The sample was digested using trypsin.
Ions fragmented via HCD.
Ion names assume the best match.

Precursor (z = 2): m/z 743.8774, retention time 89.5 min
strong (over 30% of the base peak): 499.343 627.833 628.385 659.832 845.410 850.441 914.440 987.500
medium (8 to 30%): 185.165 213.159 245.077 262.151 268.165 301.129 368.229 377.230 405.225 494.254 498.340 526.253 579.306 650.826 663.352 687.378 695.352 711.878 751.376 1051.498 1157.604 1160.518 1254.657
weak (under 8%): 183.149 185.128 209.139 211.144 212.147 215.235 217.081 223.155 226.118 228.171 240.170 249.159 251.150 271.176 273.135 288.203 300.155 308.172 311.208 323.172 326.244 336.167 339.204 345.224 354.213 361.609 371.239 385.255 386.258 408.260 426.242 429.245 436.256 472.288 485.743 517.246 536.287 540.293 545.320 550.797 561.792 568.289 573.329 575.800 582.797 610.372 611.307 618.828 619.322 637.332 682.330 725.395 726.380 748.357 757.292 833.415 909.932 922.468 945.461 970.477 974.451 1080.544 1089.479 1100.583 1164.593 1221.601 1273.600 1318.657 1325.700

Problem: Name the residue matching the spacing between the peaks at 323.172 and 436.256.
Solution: Gap: 113.084 | Match: leucine or isoleucine (L/I) | Residue mass: 113.084

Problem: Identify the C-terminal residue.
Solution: Arginine, R.

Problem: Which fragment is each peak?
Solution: 288.20: y2 +LR; 536.29: y4 +TM(ox); 637.33: y5 +T; 751.38: y6 +N; 914.44: y7 +Y; 1051.50: y8 +H; 526.25: y8^2; 1164.59: y9 +L; 582.80: y9^2; 1221.60: y10 +G; 611.31: y10^2; 1318.66: y11 +P; 659.83: y11^2; 695.35: y12^2 +A; 323.17: b4; 436.26: b5 +L; 271.18: y2-NH3; 371.24: y3-CH4SO; 472.29: y4-CH4SO; 619.32: y5-H2O; 687.38: y6-CH4SO; 850.44: y7-CH4SO; 987.50: y8-CH4SO; 494.25: y8-CH4SO^2; 517.25: y8-H2O^2; 1100.58: y9-CH4SO; 550.80: y9-CH4SO^2; 1157.60: y10-CH4SO; 579.31: y10-CH4SO^2; 1254.66: y11-CH4SO; 627.83: y11-CH4SO^2; 650.83: y11-H2O^2; 1325.70: y12-CH4SO; 663.35: y12-CH4SO^2; 408.26: a5; 711.88: precursor-CH4SO^2; 226.12: int APG; 268.17: int PGL; 308.17: int GLH; 339.20: int APGL; 405.23: int PGLH; 568.29: int PGLHY; 682.33: int PGLHYN

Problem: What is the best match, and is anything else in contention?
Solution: PAPGLHYNTTM(ox)LR (confidence 99%)

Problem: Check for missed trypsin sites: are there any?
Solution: No.

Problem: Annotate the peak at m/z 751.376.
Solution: At m/z 751.376 the ion is y6, which denotes the last 6 residues (NTTMLR), charge 1+.

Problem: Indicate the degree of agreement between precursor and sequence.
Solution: Taking 743.8772 as the calculated m/z, the error equals +0.3 ppm.